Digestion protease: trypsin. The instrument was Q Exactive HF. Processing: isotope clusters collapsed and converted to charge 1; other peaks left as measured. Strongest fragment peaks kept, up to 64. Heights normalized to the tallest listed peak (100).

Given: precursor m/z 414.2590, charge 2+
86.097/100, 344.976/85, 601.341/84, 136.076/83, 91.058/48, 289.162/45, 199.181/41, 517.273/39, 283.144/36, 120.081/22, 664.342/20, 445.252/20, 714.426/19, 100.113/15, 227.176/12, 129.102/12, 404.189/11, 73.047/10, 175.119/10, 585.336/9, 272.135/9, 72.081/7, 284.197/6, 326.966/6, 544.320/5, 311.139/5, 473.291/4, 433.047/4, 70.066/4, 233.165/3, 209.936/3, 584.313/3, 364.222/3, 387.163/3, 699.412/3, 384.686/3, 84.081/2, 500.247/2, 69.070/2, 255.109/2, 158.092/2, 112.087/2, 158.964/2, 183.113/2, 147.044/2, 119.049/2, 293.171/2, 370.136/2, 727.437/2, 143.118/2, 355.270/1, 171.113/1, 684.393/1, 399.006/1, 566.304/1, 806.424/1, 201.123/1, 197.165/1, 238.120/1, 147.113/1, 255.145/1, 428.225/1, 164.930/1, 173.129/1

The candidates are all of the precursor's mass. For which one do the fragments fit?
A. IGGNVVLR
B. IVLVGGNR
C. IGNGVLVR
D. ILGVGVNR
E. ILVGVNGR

D (ILGVGVNR). Ion matches (b and y): 3 for A, 3 for B, 3 for C, 8 for D and 5 for E.

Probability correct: 99%
What each peak is:
72.081 → imm(V)
86.097 → imm(L/I)
112.087 → imm(R-NH3)
143.118 → int. LG-CO
158.092 → y1-NH3
171.113 → int. LG
175.119 → y1
199.181 → a2
227.176 → b2
272.135 → y2-NH3
284.197 → b3
289.162 → y2
428.225 → y4-NH3
445.252 → y4
544.320 → y5
584.313 → y6-NH3
601.341 → y6
714.426 → y7